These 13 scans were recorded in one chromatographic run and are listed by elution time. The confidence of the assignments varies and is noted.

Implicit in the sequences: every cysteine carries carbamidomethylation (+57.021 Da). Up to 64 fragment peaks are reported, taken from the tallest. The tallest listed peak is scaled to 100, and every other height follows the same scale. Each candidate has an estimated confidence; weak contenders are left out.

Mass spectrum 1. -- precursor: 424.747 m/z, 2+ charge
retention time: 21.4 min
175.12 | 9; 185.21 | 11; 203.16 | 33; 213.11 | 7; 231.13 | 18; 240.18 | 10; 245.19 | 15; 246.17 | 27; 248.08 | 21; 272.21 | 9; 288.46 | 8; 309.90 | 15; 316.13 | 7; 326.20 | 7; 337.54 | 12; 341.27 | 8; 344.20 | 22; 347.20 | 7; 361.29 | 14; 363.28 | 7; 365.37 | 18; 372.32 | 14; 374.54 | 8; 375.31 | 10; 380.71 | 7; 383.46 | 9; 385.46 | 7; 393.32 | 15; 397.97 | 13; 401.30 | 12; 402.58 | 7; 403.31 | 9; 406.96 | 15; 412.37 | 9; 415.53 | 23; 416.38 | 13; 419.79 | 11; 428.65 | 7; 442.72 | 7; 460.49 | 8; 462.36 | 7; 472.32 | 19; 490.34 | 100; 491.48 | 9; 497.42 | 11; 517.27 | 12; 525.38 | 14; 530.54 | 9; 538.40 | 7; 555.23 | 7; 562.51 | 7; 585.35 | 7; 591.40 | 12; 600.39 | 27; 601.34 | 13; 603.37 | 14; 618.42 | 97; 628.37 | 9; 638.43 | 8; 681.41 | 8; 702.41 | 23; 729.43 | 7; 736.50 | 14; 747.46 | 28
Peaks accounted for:
246.17	y2 +VK
393.32	y3 +F
490.34	y4 +P
618.42	y5 +K
309.90	y5^2
747.46	y6 +E
231.13	b2 +TE
603.37	b5 +KPF
702.41	b6 +V
375.31	y3-H2O
729.43	y6-H2O
213.11	b2-H2O
341.27	b3-H2O
585.35	b5-H2O
203.16	a2
491.48	y4 M+1
Possible sequences:
- TEKPFVK | highly likely

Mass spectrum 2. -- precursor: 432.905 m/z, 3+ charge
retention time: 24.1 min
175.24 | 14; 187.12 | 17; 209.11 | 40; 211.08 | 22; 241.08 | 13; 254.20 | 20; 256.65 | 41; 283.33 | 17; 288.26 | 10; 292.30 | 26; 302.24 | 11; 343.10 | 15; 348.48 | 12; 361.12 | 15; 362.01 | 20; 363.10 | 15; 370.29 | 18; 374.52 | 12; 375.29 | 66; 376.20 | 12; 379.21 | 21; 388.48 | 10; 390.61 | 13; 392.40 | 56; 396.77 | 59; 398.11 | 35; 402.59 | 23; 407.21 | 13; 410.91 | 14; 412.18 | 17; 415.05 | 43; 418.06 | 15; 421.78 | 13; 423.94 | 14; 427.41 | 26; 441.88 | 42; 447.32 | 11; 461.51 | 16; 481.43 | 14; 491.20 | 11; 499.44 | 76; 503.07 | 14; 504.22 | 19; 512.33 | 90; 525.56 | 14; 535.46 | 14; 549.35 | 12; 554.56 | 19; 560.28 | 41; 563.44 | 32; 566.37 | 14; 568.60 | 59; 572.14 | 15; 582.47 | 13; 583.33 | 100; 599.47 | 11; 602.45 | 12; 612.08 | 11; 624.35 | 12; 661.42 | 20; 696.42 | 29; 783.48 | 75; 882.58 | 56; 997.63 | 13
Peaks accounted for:
175.24	y1 +R
882.58	y9
441.88	y9^2
997.63	y10 +D
499.44	y10^2
187.12	b2 +SV
415.05	b4 +ID
583.33	b6 +AP
292.30	b6^2
Possible sequences:
- SVIDAPPAGSRAR | less likely

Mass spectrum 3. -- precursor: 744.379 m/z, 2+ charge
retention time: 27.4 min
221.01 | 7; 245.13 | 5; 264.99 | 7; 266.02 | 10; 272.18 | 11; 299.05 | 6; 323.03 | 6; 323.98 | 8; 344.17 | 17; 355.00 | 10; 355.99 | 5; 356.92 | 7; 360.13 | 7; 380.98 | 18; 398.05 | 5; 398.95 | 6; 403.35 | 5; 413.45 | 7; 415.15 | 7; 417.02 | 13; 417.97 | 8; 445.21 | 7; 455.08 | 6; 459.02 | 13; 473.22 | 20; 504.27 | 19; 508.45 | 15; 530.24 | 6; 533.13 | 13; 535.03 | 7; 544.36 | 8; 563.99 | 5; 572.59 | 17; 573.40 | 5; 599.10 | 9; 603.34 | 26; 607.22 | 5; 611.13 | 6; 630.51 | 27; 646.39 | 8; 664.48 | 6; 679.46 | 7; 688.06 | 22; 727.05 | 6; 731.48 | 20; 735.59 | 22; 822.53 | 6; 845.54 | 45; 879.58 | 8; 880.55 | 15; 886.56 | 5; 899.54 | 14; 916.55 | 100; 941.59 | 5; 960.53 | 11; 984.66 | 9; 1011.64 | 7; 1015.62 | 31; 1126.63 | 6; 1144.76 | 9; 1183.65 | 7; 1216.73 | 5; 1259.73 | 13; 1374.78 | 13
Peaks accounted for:
272.18	y2 +PR
403.35	y3 +M
504.27	y4 +T
603.34	y5 +V
731.48	y6 +K
845.54	y7 +N
916.55	y8 +A
459.02	y8^2
1015.62	y9 +V
508.45	y9^2
1144.76	y10 +E
1259.73	y11 +D
630.51	y11^2
1374.78	y12 +D
688.06	y12^2
344.17	b3 +LDD
473.22	b4 +E
984.66	b9
1216.73	b11 +TM
899.54	y8-NH3
1126.63	y10-H2O
455.08	b4-H2O
445.21	a4
544.36	a5
735.59	p-H2O^2
Possible sequences:
- LDDEVANKVTMPR | almost certain

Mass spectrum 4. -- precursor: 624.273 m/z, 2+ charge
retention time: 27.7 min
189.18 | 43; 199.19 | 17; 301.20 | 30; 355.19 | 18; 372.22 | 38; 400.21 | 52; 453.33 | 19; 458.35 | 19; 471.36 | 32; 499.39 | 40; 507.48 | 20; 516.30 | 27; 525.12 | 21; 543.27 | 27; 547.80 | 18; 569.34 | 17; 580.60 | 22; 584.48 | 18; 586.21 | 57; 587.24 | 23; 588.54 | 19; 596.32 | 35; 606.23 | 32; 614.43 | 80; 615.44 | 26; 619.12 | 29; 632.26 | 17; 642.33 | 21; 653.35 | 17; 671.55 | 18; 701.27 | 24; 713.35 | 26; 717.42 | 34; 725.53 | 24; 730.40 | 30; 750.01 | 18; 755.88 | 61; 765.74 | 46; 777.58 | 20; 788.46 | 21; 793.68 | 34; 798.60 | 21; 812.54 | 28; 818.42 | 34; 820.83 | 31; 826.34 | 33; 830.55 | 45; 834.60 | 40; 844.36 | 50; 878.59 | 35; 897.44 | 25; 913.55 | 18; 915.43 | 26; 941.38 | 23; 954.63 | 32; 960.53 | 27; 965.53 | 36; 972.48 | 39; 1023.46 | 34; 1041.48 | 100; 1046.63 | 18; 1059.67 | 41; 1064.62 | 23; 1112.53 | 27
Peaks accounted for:
189.18	y2 +AV
301.20	b4
400.21	b5 +V
499.39	b6 +V
614.43	b7 +D
844.36	b9 +DD
915.43	b10 +A
972.48	b11 +G
596.32	b7-H2O
897.44	b10-H2O
1041.48	b12-H2O
1112.53	b13-H2O
372.22	a5
471.36	a6
Possible sequences:
- GAGDVVDDDAGSAV | almost certain

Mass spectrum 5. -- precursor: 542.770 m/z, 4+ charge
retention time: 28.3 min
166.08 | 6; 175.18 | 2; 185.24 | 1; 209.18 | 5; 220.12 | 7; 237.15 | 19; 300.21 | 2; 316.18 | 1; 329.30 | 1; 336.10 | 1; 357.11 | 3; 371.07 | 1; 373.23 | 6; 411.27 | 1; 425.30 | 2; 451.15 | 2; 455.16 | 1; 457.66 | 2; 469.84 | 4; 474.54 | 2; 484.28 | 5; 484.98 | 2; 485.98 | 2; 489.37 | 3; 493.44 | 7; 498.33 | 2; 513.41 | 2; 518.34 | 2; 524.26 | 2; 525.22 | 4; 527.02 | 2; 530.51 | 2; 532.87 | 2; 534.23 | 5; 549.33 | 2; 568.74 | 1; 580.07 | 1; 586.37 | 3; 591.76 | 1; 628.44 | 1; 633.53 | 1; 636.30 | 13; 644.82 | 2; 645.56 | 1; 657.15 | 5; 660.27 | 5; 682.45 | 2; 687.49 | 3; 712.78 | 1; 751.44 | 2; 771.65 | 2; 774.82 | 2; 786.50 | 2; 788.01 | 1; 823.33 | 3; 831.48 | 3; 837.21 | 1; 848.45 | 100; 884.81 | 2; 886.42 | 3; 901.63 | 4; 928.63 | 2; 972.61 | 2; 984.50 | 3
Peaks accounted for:
237.15	y4^2
484.98	y8^2
513.41	y9^2 +G
373.23	b3 +(ac)-MQA
886.42	b7
848.45	b14^2
823.33	y7-NH3
Possible sequences:
- (ac)-MQAVWDLEQGKYGFAVQR | more likely than not

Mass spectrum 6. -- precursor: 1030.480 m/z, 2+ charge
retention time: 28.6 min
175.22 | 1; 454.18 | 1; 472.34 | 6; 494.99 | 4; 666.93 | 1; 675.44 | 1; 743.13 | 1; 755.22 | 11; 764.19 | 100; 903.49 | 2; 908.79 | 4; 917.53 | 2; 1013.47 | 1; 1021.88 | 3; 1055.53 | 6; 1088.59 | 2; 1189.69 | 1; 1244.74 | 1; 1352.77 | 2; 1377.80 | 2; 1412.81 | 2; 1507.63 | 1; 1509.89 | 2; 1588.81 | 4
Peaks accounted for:
175.22	y1 +R
472.34	y4 +LLA
764.19	y15^2
908.79	y18^2 +SSD
1588.81	b16
755.22	y15-H2O^2
1055.53	b11-NH3
Possible sequences:
- (ac)-SDSSDPPAASDRSSADLLAR | highly likely

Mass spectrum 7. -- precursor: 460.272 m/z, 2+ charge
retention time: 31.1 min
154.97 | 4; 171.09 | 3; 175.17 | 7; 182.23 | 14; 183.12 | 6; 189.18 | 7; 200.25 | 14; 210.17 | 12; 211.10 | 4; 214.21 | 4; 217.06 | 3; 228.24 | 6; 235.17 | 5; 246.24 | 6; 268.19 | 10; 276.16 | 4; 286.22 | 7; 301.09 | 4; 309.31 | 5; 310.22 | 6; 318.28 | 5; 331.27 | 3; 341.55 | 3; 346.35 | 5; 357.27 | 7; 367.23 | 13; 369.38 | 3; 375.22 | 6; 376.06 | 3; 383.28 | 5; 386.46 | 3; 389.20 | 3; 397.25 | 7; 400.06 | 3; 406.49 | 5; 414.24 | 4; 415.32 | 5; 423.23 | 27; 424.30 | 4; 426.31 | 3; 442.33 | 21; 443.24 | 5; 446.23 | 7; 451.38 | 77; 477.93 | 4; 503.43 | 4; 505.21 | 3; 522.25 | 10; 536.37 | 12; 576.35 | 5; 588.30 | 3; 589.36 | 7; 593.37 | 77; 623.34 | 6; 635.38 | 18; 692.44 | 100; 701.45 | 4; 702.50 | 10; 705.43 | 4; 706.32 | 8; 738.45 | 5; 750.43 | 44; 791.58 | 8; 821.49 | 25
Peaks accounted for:
175.17	y1 +R
276.16	y2 +T
423.23	y3 +F
536.37	y4 +I
593.37	y5 +G
692.44	y6 +V
791.58	y7 +V
228.24	b2 +QV
576.35	y5-NH3
210.17	b2-H2O
309.31	b3-H2O
310.22	b3-NH3
367.23	b4-NH3
200.25	a2
451.38	p-H2O^2
424.30	y3 M+1
Possible sequences:
- QVVGIFTR | almost certain

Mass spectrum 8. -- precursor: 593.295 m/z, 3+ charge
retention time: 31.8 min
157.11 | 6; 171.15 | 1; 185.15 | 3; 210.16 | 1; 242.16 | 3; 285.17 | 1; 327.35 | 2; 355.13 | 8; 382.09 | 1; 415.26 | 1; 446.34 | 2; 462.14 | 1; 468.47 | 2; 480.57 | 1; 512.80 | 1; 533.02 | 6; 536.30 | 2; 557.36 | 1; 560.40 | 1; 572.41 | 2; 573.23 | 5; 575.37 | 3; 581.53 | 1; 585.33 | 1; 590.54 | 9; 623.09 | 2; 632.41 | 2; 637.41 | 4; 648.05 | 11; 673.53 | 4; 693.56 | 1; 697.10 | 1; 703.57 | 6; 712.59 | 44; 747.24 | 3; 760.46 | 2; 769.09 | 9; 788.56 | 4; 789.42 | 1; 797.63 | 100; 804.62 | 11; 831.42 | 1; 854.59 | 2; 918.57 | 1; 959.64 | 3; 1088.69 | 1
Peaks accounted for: -
Possible sequences: no reliable match

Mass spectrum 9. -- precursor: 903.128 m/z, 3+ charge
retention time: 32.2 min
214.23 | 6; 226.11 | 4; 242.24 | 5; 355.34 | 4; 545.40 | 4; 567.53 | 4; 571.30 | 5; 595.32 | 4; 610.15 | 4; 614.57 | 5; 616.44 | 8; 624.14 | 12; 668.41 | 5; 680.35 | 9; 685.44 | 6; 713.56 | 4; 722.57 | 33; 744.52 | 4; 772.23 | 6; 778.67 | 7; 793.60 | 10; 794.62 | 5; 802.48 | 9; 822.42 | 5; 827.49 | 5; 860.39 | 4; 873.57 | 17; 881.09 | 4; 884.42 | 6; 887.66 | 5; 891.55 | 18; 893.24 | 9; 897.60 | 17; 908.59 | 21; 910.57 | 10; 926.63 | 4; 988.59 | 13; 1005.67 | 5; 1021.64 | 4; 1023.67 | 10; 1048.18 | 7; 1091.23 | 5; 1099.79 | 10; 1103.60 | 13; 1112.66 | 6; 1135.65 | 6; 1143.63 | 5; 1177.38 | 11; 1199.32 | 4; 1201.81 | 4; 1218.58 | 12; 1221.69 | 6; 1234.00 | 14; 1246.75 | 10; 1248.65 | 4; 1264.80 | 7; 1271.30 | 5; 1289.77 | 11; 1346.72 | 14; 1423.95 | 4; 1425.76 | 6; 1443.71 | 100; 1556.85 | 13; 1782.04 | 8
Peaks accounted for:
545.40	y4
616.44	y5 +A
802.48	y6 +W
873.57	y7 +A
988.59	y8 +D
1103.60	y9 +D
1218.58	y10 +D
1289.77	y11 +A
1346.72	y12 +G
1443.71	y13 +P
722.57	y13^2
1556.85	y14 +L
1782.04	y16 +PK
891.55	y16^2
1048.18	y19^2 +AKN
1112.66	y20^2 +E
1177.38	y21^2 +E
1234.00	y22^2 +I
242.24	b2 +QL
355.34	b3 +I
926.63	b8
1023.67	b9 +P
1264.80	b11 +KL
1425.76	y13-H2O
713.56	y13-H2O^2
595.32	b5-H2O
908.59	b8-H2O
1005.67	b9-H2O
1246.75	b11-H2O
624.14	b11-H2O^2
214.23	a2
897.60	p-H2O^3
Possible sequences:
- QLIEEAKNPKLPGADDDAWAELQR | almost certain

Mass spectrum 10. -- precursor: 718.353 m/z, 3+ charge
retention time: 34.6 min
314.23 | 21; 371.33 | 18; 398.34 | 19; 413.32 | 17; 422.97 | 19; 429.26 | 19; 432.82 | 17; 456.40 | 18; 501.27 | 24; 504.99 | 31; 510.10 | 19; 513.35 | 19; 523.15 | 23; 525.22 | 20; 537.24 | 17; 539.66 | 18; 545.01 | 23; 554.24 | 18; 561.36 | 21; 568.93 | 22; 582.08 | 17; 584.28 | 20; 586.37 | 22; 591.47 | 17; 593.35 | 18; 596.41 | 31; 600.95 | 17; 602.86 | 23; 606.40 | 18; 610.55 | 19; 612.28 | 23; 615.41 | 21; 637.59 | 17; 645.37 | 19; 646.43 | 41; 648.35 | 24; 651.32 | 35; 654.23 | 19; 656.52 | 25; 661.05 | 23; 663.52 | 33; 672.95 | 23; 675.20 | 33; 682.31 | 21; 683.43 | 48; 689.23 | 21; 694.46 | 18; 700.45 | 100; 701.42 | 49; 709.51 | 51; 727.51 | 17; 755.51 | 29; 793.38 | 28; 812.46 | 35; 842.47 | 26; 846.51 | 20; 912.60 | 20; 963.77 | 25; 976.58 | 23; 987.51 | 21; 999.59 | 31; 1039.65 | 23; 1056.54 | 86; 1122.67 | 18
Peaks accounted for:
651.32	y5
912.60	y7 +TC
999.59	y8 +S
1056.54	y9 +G
398.34	b4
596.41	b6 +VV
793.38	y6-H2O
694.46	b7-NH3
Possible sequences:
- LANVVVDDDGVGSTCIDYLK | about even

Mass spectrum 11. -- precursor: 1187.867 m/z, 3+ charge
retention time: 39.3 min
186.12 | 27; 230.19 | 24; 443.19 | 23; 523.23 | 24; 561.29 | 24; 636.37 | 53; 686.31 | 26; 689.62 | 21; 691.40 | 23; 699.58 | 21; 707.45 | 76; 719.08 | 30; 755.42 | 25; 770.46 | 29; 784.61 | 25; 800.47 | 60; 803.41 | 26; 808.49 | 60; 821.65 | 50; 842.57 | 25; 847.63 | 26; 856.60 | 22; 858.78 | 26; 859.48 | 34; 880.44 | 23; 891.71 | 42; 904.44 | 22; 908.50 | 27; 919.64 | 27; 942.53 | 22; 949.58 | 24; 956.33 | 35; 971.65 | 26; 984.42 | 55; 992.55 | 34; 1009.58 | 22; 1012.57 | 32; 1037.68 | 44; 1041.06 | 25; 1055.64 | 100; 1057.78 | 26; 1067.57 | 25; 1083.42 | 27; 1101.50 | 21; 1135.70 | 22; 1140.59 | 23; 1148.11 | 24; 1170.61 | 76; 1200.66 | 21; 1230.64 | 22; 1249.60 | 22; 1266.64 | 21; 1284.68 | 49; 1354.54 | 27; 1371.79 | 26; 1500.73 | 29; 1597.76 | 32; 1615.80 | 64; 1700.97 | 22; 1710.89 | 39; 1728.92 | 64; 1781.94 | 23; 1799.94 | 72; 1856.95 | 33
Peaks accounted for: -
Possible sequences: unidentified

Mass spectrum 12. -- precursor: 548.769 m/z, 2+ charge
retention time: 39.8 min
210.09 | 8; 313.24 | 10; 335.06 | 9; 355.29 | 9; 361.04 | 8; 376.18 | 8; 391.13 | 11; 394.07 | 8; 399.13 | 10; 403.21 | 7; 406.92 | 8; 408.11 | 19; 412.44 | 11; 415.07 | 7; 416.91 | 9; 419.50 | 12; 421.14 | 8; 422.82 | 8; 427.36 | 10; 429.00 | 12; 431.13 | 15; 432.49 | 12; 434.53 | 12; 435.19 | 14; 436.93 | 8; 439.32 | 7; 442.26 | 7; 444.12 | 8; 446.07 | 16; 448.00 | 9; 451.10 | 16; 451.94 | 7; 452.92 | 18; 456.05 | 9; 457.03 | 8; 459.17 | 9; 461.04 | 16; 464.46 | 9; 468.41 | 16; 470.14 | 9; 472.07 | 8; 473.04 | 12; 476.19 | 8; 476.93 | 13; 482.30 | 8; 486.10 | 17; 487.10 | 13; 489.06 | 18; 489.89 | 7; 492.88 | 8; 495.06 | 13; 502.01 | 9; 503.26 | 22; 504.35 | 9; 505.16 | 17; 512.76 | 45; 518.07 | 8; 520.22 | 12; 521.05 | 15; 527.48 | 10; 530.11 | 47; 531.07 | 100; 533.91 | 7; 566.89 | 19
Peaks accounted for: -
Possible sequences: not identified

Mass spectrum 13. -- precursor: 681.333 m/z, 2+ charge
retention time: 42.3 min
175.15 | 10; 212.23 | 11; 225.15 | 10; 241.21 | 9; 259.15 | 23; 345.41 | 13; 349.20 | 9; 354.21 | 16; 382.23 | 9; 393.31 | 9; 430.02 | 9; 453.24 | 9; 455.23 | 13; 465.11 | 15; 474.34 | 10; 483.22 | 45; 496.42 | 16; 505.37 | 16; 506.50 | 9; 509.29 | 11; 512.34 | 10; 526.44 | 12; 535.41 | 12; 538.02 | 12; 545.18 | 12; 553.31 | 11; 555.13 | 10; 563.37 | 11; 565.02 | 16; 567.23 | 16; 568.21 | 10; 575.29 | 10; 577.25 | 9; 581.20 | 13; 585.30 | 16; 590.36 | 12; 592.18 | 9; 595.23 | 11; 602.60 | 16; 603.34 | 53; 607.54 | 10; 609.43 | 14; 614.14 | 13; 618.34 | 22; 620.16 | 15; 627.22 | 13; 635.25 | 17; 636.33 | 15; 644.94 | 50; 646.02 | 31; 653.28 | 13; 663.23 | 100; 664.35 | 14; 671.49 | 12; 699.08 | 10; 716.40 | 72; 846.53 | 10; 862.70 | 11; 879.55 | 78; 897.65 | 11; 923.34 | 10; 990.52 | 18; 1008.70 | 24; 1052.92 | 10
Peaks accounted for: -
Possible sequences: unidentified

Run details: The study cultivates the Antarctic nanohaloarchaeon Candidatus Nanohaloarchaeum antarcticus and shows it depends on the haloarchaeal host Halorubrum lacusprofundi. Proteomics of an enrichment co-culture rich in the nanohaloarchaeon assessed its metabolic pathways and the very large SPEARE protein. Protein from one culture was separated by gel electrophoresis into molecular-weight slices, and each slice was analysed. Cell pellet bead-beaten in RIPA buffer; proteins separated on 3-8% Tris-acetate gel, silver-stained, sliced by size range, reduced, alkylated, trypsin-digested in gel; nanoLC-MS/MS on Orbitrap Fusion Lumos. The proteins underwent trypsin digestion. For these measurements the instrument was Orbitrap Fusion Lumos. Fragment m/z values are accurate only to about 0.5.